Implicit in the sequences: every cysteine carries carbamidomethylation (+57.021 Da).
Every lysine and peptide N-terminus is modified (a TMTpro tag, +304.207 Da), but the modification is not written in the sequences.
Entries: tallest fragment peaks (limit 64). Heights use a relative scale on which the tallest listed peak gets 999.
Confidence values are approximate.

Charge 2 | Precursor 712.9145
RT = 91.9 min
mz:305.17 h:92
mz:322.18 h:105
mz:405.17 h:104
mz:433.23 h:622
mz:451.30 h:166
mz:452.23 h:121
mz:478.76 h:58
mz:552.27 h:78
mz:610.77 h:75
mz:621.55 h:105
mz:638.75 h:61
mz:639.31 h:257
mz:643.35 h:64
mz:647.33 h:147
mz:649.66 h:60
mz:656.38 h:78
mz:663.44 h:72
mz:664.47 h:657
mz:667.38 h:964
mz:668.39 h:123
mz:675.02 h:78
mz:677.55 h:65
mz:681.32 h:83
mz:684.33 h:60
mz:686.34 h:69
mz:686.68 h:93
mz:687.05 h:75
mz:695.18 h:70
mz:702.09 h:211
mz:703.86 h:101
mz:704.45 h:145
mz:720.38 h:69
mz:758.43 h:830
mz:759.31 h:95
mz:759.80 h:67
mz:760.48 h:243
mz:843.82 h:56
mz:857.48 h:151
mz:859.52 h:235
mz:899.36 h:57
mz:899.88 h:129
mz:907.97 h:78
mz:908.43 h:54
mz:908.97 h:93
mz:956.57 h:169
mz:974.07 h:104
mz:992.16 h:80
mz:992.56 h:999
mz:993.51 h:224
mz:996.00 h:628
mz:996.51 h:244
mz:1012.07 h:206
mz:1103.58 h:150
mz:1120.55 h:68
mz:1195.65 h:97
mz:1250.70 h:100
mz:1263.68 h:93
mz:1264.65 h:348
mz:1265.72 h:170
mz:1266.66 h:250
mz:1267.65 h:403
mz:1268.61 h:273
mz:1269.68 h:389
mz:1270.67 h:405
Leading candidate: QPLDVVFFR - 99%
Chemical formula: C62[13C]7H106N14[15N]2O16
Calculated mass: 1423.8148 Da
Mass error: -0.3 ppm
Share of listed intensity explained: 40%
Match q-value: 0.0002
From protein: Tellurium resistance protein TerD (KY5_1896c, A0A291Q650)
Location: 59-67
Protein's organism: Streptomyces formicae
Residues whose order the peaks leave open: P2-L3
Peak labels:
y2-NH3+	305.17
y2+	322.18
a1+	405.17
b1+	433.23
y3-H2O+	451.30
b3+	643.35
y5+	667.38
y5+ M+1	668.39
precursor-H2O++	703.86
b4+	758.43
b4+ M+1	759.31
b5+	857.48
b6+	956.57
y8+	992.56
y8+ M+1	993.51
b7+	1103.58
b8+	1250.70

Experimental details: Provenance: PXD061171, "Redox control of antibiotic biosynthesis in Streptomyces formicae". The biological material was derived from Streptomyces formicae. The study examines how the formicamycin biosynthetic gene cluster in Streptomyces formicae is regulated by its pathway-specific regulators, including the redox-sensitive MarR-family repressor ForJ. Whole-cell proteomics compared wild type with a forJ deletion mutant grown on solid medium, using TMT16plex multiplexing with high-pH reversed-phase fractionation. Sample conditions: material: whole-cell biomass; medium: SFM agar; time: 5 days growth. Protease for the digest: trypsin. Instrument and fragmentation method: Orbitrap Eclipse, CID. Expect fragment mass errors of up to 0.5 m/z.